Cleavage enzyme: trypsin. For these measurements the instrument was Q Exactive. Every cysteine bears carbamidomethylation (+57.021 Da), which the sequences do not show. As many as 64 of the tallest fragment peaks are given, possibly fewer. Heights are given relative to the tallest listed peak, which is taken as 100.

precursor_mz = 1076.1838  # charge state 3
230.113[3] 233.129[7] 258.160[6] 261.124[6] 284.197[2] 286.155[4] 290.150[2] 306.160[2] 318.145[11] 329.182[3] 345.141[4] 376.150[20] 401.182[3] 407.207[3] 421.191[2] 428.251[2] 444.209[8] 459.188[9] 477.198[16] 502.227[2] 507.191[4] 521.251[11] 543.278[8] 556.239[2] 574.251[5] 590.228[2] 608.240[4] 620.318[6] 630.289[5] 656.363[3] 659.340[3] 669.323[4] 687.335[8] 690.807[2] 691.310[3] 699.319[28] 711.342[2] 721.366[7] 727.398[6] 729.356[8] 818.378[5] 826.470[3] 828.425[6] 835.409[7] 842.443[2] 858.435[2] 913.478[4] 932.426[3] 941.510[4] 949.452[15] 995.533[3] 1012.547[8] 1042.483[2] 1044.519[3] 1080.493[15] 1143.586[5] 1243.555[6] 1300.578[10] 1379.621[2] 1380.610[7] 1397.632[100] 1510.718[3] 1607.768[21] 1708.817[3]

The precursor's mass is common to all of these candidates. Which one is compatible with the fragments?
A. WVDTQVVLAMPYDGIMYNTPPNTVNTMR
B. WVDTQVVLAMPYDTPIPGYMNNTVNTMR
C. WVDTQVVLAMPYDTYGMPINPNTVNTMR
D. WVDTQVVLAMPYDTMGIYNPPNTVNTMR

The answer is WVDTQVVLAMPYDTPIPGYMNNTVNTMR, option B.

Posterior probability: 99%
Peak labels:
1397.632: y12
699.319: y12^2
1607.768: y14
376.150: int. PYD
477.198: int. PYDT
1080.493: y9
949.452: y8
521.251: y4
318.145: int. PGY
1300.578: y11
444.209: int. VDTQ
1012.547: b9
729.356: b6
687.335: int. PYDTPI
233.129: int. PY-CO
1380.610: y12-NH3
721.366: y6
835.409: y7
828.425: b7
620.318: y5
258.160: a2
261.124: int. PY
1243.555: y10
1143.586: b10
818.378: y7-NH3
630.289: b5
574.251: int. PYDTP
286.155: b2
941.510: b8
507.191: int. MPYD
345.141: int. DTQ
329.182: int. TQV
230.113: int. TQ
691.310: y12-NH3^2+i
407.207: y3
401.182: b3
932.426: y8-NH3
1510.718: y13
1708.817: y15
711.342: b6-H2O
690.807: y12-NH3^2
284.197: int. VLA
1042.483: y18^2
502.227: b4
306.160: y2
428.251: int. TQVV
1379.621: y12-H2O